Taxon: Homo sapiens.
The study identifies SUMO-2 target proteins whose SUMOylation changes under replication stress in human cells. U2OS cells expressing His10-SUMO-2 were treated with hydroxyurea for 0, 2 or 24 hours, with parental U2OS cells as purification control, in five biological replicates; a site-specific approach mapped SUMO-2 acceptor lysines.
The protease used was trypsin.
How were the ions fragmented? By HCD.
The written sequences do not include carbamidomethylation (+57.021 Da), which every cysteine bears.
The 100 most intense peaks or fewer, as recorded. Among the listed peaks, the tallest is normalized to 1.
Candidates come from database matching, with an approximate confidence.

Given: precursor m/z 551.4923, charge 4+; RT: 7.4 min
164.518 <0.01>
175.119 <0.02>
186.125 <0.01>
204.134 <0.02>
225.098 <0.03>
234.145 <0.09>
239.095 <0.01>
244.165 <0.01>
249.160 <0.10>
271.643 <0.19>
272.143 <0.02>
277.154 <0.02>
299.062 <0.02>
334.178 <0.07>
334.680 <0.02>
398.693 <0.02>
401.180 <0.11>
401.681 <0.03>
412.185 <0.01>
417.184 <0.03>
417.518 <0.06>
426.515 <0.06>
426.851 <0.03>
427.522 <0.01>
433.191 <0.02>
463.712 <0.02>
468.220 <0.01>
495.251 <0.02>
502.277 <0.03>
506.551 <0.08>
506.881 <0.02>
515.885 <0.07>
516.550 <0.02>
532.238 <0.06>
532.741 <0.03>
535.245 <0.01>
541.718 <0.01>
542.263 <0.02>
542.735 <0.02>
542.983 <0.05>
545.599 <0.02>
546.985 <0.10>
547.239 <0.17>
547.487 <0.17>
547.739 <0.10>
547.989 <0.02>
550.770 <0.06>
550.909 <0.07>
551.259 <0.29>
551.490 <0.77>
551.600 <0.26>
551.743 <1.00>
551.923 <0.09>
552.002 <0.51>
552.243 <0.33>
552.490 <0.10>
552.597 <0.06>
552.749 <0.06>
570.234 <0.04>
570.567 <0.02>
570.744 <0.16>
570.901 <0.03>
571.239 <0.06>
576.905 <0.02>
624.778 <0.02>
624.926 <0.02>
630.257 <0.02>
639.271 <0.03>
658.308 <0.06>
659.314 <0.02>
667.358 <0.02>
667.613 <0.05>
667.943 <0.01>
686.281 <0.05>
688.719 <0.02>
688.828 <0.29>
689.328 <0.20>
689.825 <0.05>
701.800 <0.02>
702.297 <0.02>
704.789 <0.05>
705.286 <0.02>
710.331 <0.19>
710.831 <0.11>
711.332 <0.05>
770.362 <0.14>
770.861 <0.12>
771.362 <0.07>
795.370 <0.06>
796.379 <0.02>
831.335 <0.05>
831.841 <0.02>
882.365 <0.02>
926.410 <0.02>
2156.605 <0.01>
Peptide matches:
#1 RRNDSGDHSDHMHYYQGK [0.99]
Modifications: none
Formula: C90H131N33O31S
Precursor error: -0.4 ppm
Matched intensity: 49%
Bond coverage: 10 of 17
Protein: RNA-binding protein 6 (RBM6, P78332)
Position in protein: 742-759
Precursor neutral mass: 2201.940 Da
Residues the ladder does not order: R1-D4, S5-G6, H8-D10, Y15-Q16
Matched peaks: 204.134 [y2 +GK] | 495.251 [y4 +YQ] | 658.308 [y5 +Y] | 795.370 [y6 +H] | 926.410 [y7 +M] | 463.712 [y7++] | 532.238 [y8++ +H] | 701.800 [y11++ +HSD] | 506.551 [y12+++ +D] | 831.335 [y14++ +SG] | 271.643 [b4++] | 401.180 [b7++ +SGD] | 570.744 [b10++ +HSD] | 639.271 [b11++ +H] | 426.515 [b11+++] | 704.789 [b12++ +M] | 515.885 [b13+++ +H] | 570.234 [b14+++ +Y] | 686.281 [b17+++ +YQG] | 630.257 [b11-H2O++] | 546.985 [p-H2O++++] | 547.239 [p-NH3++++] | 551.490 [p++++] | 225.098 [int(HS)] | 272.143 [b4++ iso1] | 401.681 [b7++ iso1] | 426.851 [b11+++ iso1] | 506.881 [y12+++ iso1] | 532.741 [y8++ iso1] | 547.487 [p-NH3++++ iso1] | 547.739 [p-NH3++++ iso2] | 547.989 [p-NH3++++ iso3] | 551.743 [p++++ iso1] | 570.567 [b14+++ iso1] | 570.901 [b14+++ iso2] | 659.314 [y5 iso1] | 702.297 [y11++ iso1] | 705.286 [b12++ iso1] | 796.379 [y6 iso1] | 831.841 [y14++ iso1]